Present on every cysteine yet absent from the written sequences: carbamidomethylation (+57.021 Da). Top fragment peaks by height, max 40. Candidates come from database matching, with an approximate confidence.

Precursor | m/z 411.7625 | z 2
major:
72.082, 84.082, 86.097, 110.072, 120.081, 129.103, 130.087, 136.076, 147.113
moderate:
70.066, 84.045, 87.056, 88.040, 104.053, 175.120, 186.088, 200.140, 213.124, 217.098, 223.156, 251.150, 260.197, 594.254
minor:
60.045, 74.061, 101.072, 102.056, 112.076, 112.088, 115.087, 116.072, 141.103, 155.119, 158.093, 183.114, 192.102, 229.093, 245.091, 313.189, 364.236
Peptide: HIIQAIK
How sure: 95%
Modified residues: none; Intensity explained: 50%; Bond coverage: 4 of 6; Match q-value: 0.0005; Protein match: AAA family ATPase, putative (PF3D7_0814300, Q8IAX9); Location: 1172-1178; Species: Plasmodium falciparum; Precursor neutral mass: 821.510 Da
Fragment annotation:
84.045  Imm-Q-17
84.082  Imm-K-17
86.097  Imm-L/I
101.072  Imm-Q
110.072  Imm-H
129.103  y1-18
130.087  y1-17
147.113  y1
223.156  a2
251.150  b2
260.197  y2
313.189  internal-IQA
364.236  b3

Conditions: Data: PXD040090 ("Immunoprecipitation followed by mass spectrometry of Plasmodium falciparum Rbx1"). In terms of species, the sample is from Plasmodium falciparum 3D7. Sample conditions: genotype: episomal PfRbx1-myc expression; treatment: Myc-Trap immunoprecipitation; extract: anti-Myc immunoprecipitate eluate. Digestion was done with trypsin. Instrument and fragmentation method: Q Exactive HF, HCD.